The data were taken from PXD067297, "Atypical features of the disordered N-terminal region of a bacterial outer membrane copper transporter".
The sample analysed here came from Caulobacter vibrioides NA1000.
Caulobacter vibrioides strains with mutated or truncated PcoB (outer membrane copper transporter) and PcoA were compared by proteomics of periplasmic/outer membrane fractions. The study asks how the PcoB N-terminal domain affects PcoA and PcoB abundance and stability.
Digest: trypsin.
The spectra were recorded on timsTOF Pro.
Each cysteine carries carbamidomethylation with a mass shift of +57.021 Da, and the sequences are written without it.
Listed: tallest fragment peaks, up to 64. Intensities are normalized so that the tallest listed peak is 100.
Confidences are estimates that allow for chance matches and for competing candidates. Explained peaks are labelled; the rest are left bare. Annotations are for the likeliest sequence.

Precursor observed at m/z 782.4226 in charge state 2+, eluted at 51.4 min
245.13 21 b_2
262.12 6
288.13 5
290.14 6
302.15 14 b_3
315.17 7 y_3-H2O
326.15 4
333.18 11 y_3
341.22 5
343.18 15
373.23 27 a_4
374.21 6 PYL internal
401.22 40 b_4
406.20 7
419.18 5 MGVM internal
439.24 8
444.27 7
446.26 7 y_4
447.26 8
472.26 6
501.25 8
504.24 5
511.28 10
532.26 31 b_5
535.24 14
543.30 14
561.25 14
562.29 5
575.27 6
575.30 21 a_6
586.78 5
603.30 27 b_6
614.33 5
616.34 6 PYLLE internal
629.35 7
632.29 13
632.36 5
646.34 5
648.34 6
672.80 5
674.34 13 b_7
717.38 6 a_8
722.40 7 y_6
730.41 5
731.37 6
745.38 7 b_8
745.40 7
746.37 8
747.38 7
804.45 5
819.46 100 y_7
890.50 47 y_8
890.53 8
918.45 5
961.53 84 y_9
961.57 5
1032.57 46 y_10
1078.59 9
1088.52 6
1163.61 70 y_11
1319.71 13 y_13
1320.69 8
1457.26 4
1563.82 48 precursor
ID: LMGVMAAAPYLLEGK
P(correct): 0.90
Chemical formula: C71H118N16O19S2
Calculated monoisotopic mass: 1562.8201 Da
Error: +6.8 ppm
Share of listed intensity explained: 70%
Protein: Multifunctional fatty acid oxidation complex subunit alpha FadJ (CCNA_00074, A0A0H3C4F3)
Residues: 166-180
Protein's organism: Caulobacter vibrioides
Order not shown by the fragments: L1-M2, Y10-L11, E13-K15